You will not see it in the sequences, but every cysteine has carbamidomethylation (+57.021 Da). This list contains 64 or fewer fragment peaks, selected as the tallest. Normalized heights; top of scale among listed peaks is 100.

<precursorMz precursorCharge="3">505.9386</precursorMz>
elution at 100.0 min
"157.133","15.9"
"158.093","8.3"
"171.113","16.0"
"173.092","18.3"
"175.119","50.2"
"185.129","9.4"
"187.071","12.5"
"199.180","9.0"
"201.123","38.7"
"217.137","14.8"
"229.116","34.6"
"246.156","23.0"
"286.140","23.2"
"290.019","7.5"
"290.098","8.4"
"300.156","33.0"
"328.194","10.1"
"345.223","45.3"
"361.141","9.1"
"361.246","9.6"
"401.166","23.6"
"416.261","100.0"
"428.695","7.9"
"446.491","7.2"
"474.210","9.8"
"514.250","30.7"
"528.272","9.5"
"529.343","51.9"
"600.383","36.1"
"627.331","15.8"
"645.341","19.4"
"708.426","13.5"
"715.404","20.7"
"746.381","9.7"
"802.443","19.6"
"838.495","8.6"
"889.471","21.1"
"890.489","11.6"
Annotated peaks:
157.133,internal-AL-CO
158.093,y1-NH3
171.113,internal-AV
175.119,y1
185.129,internal-AL
187.071,internal-DA
201.123,a2
229.116,b2
246.156,y2
286.140,internal-DAV
290.098,internal-SSD
300.156,b3
328.194,y3-NH3
345.223,y3
401.166,internal-DAVD
416.261,y4
514.250,b5
529.343,y5
600.383,y6
627.331,b6
715.404,y7
802.443,y8
889.471,y9
Suggested sequence: IDAVDISSDALAVAR
Match confidence: very strong
Other contenders: -
Chemical formula: C64H110N18O24
Error: -0.0 ppm
Explained intensity: 80%
Backbone bonds with an ion: 12 of 14
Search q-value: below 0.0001
Organism: Cupriavidus metallidurans
Order not shown by the fragments: I1-D2, V4-D5

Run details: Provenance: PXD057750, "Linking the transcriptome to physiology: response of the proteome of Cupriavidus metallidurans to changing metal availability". organism=Cupriavidus metallidurans CH34. Experimental condition: medium: Tris-buffered mineral salt medium with sodium gluconate. Proteins were cut into peptides with trypsin. Tandem mass spectra were obtained on Orbitrap Exploris 480 by means of HCD fragmentation.